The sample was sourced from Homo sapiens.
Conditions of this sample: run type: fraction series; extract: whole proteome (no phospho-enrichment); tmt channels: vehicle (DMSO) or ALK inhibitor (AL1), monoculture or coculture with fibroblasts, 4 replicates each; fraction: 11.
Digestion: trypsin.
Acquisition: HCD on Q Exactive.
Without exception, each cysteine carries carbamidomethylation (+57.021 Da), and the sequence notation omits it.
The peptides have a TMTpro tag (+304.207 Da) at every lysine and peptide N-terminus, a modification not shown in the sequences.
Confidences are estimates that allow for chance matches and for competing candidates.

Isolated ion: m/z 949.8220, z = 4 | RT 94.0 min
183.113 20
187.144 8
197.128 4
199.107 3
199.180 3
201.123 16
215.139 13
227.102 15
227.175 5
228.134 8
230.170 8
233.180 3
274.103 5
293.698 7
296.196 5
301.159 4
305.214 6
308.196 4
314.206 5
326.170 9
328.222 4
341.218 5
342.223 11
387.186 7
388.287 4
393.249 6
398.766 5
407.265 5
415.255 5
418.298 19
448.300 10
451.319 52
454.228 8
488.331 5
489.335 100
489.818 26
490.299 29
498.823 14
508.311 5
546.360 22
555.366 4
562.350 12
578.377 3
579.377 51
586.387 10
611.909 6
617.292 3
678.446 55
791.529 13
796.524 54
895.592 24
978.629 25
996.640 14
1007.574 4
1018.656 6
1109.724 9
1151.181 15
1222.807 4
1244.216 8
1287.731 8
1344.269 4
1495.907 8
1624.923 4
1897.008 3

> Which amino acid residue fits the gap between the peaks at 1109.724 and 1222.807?
The match is leucine or isoleucine (L/I): gap 113.083, residue mass 113.084.

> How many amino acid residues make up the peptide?
Number of residues: 29.

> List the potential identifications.
LAPPLVTLLSGEPEVQYVALRNINLIVQK
Conf.: 0.99

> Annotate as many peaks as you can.
183.113 int. VT-H2O
187.144 int. TL-CO
197.128 int. TL-H2O
199.107 int. EP-CO
199.180 int. LL-CO
201.123 int. VT
215.139 int. TL
227.102 int. EP
227.175 int. LL
228.134 int. VQ
274.103 int. SGE
296.196 int. LVT-H2O
305.214 tag ion
308.196 int. PPL
314.206 int. LVT
326.170 int. PEV
328.222 int. TLL
341.218 int. INL
387.186 int. LSGE
407.265 int. PPLV
415.255 int. TLLS
418.298 b1
451.319 y1
454.228 int. PEVQ
489.335 b2
508.311 int. PPLVT
562.350 y2-NH3
579.377 y2
586.387 b3
617.292 int. PEVQY
678.446 y3
791.529 y4
796.524 b5
895.592 b6
978.629 b7-H2O
996.640 b7
1018.656 y6
1109.724 b8
1151.181 y17++
1222.807 b9
1244.216 y19++
1287.731 y20++
1344.269 y21++
1495.907 b12

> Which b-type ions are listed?
b1, b2, b3, b5, b6, b7, b8, b9 and b12.

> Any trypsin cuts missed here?
1 found, after R21.